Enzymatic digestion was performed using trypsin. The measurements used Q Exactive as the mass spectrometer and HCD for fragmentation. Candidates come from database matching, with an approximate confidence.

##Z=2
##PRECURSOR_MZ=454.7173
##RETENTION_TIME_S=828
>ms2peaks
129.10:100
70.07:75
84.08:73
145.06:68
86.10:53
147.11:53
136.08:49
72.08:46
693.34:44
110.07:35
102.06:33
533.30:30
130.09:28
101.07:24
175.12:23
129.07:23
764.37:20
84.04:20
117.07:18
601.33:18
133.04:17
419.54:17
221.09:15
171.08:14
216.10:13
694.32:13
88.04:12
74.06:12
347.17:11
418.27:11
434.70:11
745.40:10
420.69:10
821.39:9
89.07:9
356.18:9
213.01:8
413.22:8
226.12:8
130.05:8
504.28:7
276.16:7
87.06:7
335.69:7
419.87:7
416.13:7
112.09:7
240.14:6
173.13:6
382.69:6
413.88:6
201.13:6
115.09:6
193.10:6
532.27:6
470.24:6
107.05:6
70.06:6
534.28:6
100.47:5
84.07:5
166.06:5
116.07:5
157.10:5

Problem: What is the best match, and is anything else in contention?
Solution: SGAC[Carbamidomethyl]DASIK 0.99

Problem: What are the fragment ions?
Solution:
- 84.08: immonium K-NH3
- 86.10: immonium L/I
- 88.04: immonium D
- 117.07: a2+
- 129.10: y1-H2O+
- 130.09: y1-NH3+
- 133.04: immonium C(cam)
- 145.06: b2+
- 147.11: y1+
- 201.13: y4-NH3++
- 216.10: b3+
- 347.17: y6++
- 418.27: y4+
- 533.30: y5+
- 693.34: y6+
- 764.37: y7+
- 821.39: y8+

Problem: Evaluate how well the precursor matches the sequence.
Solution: The calculated m/z equals 454.7107; accordingly, the error equals +14.4 ppm.

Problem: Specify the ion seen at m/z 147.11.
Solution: The ion y1+ gives the peak at m/z 147.11; it corresponds to the last residue (K), charge 1+.